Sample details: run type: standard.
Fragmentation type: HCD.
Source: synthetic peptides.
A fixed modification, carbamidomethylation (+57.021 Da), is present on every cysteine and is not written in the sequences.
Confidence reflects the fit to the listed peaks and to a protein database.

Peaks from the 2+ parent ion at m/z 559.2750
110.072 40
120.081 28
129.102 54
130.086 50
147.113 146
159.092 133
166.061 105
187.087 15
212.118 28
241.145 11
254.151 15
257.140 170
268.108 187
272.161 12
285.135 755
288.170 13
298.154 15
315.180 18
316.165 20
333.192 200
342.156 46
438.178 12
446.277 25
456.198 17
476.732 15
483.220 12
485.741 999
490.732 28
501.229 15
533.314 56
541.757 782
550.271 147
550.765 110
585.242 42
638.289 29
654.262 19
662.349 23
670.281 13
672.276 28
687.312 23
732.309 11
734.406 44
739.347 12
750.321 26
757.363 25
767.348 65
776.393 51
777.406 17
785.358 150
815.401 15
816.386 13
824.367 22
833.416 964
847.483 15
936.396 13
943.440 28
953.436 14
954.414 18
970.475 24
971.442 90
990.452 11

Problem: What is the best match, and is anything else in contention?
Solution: FHGNESLWK 99%

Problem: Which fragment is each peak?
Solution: imm. H at 110.072, imm. F at 120.081, y1-18 at 129.102, y1-17 at 130.086, y1 at 147.113, imm. W at 159.092, a2 at 257.140, b2 at 285.135, y2-18 at 315.180, y2-17 at 316.165, y2 at 333.192, b3 at 342.156, y3 at 446.277, b4 at 456.198, y8-18^2 at 476.732, y8^2 at 485.741, y4 at 533.314, p-18^2 at 550.271, p-17^2 at 550.765, b5 at 585.242, b6-18 at 654.262, y5 at 662.349, b6 at 672.276, a7 at 757.363, b7-18 at 767.348, y6 at 776.393, b7 at 785.358, y7-18 at 815.401, y7-17 at 816.386, y7 at 833.416, a8 at 943.440, b8-17 at 954.414, y8 at 970.475, b8 at 971.442

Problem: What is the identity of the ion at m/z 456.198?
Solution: It is b4 at m/z 456.198: the first 4 residues (FHGN), charge 1+.